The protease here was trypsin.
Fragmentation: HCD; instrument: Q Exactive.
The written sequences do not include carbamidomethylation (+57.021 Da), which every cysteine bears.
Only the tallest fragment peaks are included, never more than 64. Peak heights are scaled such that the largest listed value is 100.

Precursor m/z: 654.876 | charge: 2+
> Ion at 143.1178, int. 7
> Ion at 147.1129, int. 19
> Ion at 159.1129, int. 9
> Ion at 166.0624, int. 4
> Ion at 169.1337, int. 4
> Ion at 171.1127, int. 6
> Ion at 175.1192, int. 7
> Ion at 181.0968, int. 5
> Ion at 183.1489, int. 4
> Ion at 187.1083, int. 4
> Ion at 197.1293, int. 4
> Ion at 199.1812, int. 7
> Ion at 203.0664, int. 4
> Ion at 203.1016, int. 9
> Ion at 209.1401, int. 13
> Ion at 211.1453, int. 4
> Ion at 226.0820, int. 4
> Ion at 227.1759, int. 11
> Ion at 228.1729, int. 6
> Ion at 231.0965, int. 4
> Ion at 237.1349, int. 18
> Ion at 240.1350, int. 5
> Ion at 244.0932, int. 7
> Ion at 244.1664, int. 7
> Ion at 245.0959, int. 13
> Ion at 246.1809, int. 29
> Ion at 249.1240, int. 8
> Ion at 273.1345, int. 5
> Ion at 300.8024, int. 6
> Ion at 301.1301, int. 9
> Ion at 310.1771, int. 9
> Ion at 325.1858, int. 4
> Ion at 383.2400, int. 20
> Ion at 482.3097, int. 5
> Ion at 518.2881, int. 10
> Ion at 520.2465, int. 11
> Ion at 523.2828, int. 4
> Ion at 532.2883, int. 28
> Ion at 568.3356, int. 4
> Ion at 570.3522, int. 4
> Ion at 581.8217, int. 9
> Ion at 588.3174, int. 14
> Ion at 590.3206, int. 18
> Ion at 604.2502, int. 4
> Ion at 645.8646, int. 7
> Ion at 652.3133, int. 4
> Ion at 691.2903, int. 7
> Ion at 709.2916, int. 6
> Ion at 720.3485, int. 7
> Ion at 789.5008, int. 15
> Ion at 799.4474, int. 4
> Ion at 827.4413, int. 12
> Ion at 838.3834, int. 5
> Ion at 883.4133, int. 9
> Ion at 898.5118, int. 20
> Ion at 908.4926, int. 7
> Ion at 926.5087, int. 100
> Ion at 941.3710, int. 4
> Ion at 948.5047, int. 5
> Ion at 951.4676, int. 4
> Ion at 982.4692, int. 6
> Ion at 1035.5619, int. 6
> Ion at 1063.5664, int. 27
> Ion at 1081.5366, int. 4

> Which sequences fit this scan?
EFSRPPLVHVK
ID confidence: 99%

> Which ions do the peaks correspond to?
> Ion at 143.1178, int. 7 ?
> Ion at 147.1129, int. 19 y(1)
> Ion at 159.1129, int. 9 ?
> Ion at 166.0624, int. 4 ?
> Ion at 169.1337, int. 4 ?
> Ion at 171.1127, int. 6 ?
> Ion at 175.1192, int. 7 ?
> Ion at 181.0968, int. 5 ?
> Ion at 183.1489, int. 4 internal-PL-CO
> Ion at 187.1083, int. 4 ?
> Ion at 197.1293, int. 4 ?
> Ion at 199.1812, int. 7 ?
> Ion at 203.0664, int. 4 ?
> Ion at 203.1016, int. 9 ?
> Ion at 209.1401, int. 13 internal-VH-CO
> Ion at 211.1453, int. 4 internal-PL
> Ion at 226.0820, int. 4 ?
> Ion at 227.1759, int. 11 ?
> Ion at 228.1729, int. 6 y(2)-H2O
> Ion at 231.0965, int. 4 ?
> Ion at 237.1349, int. 18 internal-VH
> Ion at 240.1350, int. 5 ?
> Ion at 244.0932, int. 7 ?
> Ion at 244.1664, int. 7 ?
> Ion at 245.0959, int. 13 ?
> Ion at 246.1809, int. 29 y(2)
> Ion at 249.1240, int. 8 a(2)
> Ion at 273.1345, int. 5 ?
> Ion at 300.8024, int. 6 ?
> Ion at 301.1301, int. 9 ?
> Ion at 310.1771, int. 9 ?
> Ion at 325.1858, int. 4 ?
> Ion at 383.2400, int. 20 y(3)
> Ion at 482.3097, int. 5 y(4)
> Ion at 518.2881, int. 10 ?
> Ion at 520.2465, int. 11 b(4)
> Ion at 523.2828, int. 4 b(9)-H2O++
> Ion at 532.2883, int. 28 b(9)++
> Ion at 568.3356, int. 4 ?
> Ion at 570.3522, int. 4 ?
> Ion at 581.8217, int. 9 b(10)++
> Ion at 588.3174, int. 14 ?
> Ion at 590.3206, int. 18 ?
> Ion at 604.2502, int. 4 ?
> Ion at 645.8646, int. 7 prec-H2O++
> Ion at 652.3133, int. 4 ?
> Ion at 691.2903, int. 7 ?
> Ion at 709.2916, int. 6 ?
> Ion at 720.3485, int. 7 ?
> Ion at 789.5008, int. 15 y(7)
> Ion at 799.4474, int. 4 a(7)
> Ion at 827.4413, int. 12 b(7)
> Ion at 838.3834, int. 5 ?
> Ion at 883.4133, int. 9 ?
> Ion at 898.5118, int. 20 a(8)
> Ion at 908.4926, int. 7 b(8)-H2O
> Ion at 926.5087, int. 100 b(8)
> Ion at 941.3710, int. 4 ?
> Ion at 948.5047, int. 5 ?
> Ion at 951.4676, int. 4 ?
> Ion at 982.4692, int. 6 ?
> Ion at 1035.5619, int. 6 ?
> Ion at 1063.5664, int. 27 b(9)
> Ion at 1081.5366, int. 4 ?

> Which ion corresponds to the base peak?
Identity of m/z 926.5087: b(8) - the first 8 residues (EFSRPPLV), charge 1+.

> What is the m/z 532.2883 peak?
The m/z 532.2883 peak is b(9)++, meaning the first 9 residues (EFSRPPLVH), charge 2+.

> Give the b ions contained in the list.
b4, b7, b8, b9 and b10.

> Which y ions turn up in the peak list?
y1, y2, y3, y4 and y7.